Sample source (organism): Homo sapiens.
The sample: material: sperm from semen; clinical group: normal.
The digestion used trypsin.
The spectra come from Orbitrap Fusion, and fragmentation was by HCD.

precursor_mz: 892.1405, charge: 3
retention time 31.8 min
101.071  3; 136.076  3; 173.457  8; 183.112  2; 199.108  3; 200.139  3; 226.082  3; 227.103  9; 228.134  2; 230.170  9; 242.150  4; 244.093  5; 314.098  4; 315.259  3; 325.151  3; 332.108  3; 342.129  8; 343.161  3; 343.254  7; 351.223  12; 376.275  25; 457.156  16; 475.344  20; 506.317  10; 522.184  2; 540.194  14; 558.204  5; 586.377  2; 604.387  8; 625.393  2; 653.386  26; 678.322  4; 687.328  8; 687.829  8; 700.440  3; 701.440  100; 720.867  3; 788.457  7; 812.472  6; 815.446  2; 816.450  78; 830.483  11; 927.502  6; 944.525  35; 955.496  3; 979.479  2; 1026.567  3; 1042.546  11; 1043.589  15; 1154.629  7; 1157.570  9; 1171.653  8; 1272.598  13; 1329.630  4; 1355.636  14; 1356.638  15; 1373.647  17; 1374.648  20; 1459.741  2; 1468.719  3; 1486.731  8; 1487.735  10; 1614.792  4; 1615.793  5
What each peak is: none
Ranked matches: unknown